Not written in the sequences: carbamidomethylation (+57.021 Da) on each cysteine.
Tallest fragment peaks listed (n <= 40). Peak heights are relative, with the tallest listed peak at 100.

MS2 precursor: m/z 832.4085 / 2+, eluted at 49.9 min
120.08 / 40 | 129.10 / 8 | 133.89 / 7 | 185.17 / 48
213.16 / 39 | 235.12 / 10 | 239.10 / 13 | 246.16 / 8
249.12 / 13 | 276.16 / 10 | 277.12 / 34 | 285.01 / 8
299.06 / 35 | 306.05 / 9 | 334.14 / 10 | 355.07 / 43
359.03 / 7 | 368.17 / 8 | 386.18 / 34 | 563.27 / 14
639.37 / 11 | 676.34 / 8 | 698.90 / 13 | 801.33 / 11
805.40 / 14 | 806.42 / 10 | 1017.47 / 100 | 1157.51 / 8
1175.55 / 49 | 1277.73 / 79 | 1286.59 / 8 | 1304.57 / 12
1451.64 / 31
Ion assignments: imm. F = 120.08 | y1-H2O = 129.10 | a2 = 185.17 | b2 = 213.16 | int. FE-CO = 249.12 | y2 = 276.16 | int. FE = 277.12 | int. FEG = 334.14 | y5 = 563.27 | y6 = 676.34 | y7 = 805.40 | y9 = 1017.47 | y11 = 1175.55 | y12-H2O = 1286.59 | y12 = 1304.57 | y13 = 1451.64
Rank 1: IVFEGTPDELTADEK
Reliability: confident
Alternative assignments: none
Elemental formula: C73H114N16O28 | Monoisotopic mass: 1662.7988 Da | Precursor mass error: +2.2 ppm | Bond coverage: 8 of 14 | Protein: Branched-chain amino acid ABC transporter, ATP-binding protein (BruAb2_0028, Q57A54) | Organism: Brucella abortus

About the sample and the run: Organism(s): Brucella abortus. Recorded for this sample: strain: 104-M; material: cells. Protein cleavage by trypsin. Measured on Q Exactive.